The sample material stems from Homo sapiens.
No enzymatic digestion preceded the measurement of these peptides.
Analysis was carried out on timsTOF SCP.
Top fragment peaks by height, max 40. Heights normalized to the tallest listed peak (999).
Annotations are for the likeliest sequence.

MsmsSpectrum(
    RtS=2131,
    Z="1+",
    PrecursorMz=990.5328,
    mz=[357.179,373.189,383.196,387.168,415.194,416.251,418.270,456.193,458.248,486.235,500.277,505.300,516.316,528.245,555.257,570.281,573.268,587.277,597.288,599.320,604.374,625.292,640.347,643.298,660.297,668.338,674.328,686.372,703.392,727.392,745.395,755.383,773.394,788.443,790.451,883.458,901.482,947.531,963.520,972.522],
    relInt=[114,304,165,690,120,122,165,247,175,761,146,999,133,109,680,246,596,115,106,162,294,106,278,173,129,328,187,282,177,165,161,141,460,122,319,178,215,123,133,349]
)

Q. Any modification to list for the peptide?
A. None to report.

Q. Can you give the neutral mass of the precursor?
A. The neutral mass is 989.526 Da, from (m/z − 1.00728) × 1.

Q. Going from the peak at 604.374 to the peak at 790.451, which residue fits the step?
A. Peak-to-peak difference 186.077; matches tryptophan (W), residue mass 186.079.

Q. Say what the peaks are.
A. y4 = 418.270; y5 +S = 505.300; y6 +V = 604.374; y7 +W = 790.451; b3 +AEW = 387.168; b4 +V = 486.235; b5 +S = 573.268; b7 +LS = 773.394; b8 +K = 901.482; b5-H2O = 555.257; b6-H2O = 668.338; b7-H2O = 755.383; b8-H2O = 883.458; a4 = 458.248; a7 = 745.395; precursor-H2O = 972.522; WVS internal = 373.189; EWV internal = 415.194; SLSK internal = 416.251

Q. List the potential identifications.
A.
1) AEWVSLSKA (confidence 99%)

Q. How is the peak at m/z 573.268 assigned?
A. m/z 573.268 is labelled b5, which refers to the first 5 residues (AEWVS), charge 1+.

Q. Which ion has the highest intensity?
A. mz=505.300; ion=y5; description=the last 5 residues (SLSKA), charge 1+

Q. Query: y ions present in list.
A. y4, y5, y6 and y7.

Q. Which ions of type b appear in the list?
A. b3, b4, b5, b7 and b8.